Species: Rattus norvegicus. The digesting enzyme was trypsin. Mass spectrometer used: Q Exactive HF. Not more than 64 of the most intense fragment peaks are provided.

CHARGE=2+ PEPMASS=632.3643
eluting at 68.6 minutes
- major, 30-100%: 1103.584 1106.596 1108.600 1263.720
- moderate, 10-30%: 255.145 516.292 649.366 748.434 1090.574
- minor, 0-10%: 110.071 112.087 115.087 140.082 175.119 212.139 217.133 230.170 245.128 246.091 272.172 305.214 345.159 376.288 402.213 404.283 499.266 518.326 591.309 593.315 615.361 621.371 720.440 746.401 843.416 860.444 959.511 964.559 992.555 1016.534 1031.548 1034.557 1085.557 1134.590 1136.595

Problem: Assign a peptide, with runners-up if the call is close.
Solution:
* (+304.21)-VNMVPFPR - 99%

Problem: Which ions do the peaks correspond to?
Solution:
175.119,y(1)
272.172,y(2)
516.292,y(4)
615.361,y(5)
746.401,y(6)
860.444,y(7)
404.283,b(1)
518.326,b(2)
649.366,b(3)
748.434,b(4)
992.555,b(6)
255.145,y(2)-NH3
402.213,y(3)-NH3
499.266,y(4)-NH3
843.416,y(7)-NH3
376.288,a(1)
621.371,a(3)
720.440,a(4)
964.559,a(6)
1263.720,precursor
345.159,internal NMV
112.087,imm(R-NH3)
305.214,tag ion

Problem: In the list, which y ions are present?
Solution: y1, y2, y4, y5, y6 and y7.

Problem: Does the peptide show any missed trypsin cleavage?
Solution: None.

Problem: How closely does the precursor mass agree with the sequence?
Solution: Compared with the calculated m/z (632.3638), the error amounts to +0.8 ppm.

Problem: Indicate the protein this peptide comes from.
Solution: Tubulin beta-3 chain (Tubb3, Q4QRB4), residues 255 to 262 (other genes whose proteins hold it: 9).